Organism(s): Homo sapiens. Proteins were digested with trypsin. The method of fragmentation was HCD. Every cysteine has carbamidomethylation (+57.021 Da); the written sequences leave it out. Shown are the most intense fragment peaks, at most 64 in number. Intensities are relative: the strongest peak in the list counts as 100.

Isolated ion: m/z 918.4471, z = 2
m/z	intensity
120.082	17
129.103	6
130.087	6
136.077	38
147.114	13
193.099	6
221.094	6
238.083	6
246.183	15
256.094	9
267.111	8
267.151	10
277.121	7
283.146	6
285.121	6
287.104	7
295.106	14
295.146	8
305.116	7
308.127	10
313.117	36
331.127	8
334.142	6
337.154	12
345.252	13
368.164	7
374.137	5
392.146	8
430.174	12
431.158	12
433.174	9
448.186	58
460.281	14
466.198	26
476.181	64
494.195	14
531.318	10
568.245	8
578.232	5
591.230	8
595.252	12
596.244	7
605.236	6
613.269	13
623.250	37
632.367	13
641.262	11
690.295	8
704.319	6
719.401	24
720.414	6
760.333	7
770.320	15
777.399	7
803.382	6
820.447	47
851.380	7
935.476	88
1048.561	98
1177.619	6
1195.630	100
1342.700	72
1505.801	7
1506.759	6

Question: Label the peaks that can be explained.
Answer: 120.082 is immonium F, 129.103 is y1-H2O, 130.087 is y1-NH3, 136.077 is immonium Y, 147.114 is y1, 193.099 is internal GY-CO, 221.094 is internal GY, 246.183 is y2, 256.094 is b3-H2O, 267.151 is internal FF-CO, 295.146 is internal FF, 308.127 is internal SGY, 313.117 is b4-H2O, 331.127 is b4, 345.252 is y3, 368.164 is internal GYF, 460.281 is y4, 466.198 is a5, 476.181 is b5-H2O, 494.195 is b5, 531.318 is y5, 613.269 is a6, 623.250 is b6-H2O, 632.367 is y6, 641.262 is b6, 719.401 is y7, 770.320 is b7-H2O, 820.447 is y8, 935.476 is y9, 1048.561 is y10, 1177.619 is y11-H2O, 1195.630 is y11, 1342.700 is y12

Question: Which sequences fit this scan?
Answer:
#1 EGSGYFFLN[+0.9840]TSTADVVK (confidence 0.99)

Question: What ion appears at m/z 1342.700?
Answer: m/z 1342.700 is y12: the last 12 residues (FFLNTSTADVVK), charge 1+.

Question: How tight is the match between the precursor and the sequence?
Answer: Expected m/z 918.4385; deviation +9.3 ppm.

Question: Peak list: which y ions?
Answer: y1, y2, y3, y4, y5, y6, y7, y8, y9, y10, y11 and y12.